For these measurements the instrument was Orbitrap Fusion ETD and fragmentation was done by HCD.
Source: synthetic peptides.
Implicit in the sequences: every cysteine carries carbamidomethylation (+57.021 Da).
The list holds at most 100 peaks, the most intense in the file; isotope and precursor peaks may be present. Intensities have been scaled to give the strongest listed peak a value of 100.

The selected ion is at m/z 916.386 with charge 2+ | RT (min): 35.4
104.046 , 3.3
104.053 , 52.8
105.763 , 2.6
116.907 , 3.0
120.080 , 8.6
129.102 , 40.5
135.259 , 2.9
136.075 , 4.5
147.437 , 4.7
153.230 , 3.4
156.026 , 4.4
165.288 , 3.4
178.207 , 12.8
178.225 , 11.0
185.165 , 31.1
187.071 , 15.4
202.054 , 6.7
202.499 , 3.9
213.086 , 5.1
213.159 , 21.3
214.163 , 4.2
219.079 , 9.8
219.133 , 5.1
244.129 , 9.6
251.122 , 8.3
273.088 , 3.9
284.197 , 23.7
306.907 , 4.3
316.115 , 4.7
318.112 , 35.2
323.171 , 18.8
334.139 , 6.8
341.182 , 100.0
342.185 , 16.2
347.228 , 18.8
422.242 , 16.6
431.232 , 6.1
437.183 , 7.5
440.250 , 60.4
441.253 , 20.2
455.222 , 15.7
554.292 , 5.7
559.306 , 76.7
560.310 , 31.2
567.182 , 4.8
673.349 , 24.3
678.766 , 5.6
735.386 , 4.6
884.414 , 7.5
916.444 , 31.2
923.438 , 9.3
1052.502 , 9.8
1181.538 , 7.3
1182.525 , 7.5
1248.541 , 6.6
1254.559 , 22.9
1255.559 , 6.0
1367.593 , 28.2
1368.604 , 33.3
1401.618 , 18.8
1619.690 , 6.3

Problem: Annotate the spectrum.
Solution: y2 = 219.133, y3 = 347.228, y5 = 559.306, y6 = 673.349, y8 = 923.438, y10 = 1181.538, y12 = 1367.593, b2 = 187.071, b3 = 318.112, int. GEE = 316.115, int. FGE = 334.139, int. PDK = 341.182, int. PDKV = 440.250, int. NPDK = 455.222, imm. M = 104.053, imm. F = 120.080, imm. Y = 136.075, int. PDK+i = 342.185, int. PDKV+i = 441.253, y5+i = 560.310, y12+i = 1368.604

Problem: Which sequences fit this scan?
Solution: ADMFGEEESYNPDKVT - 99%

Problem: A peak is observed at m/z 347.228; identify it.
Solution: m/z 347.228 is due to y3, that is, the last 3 residues (KVT), charge 1+.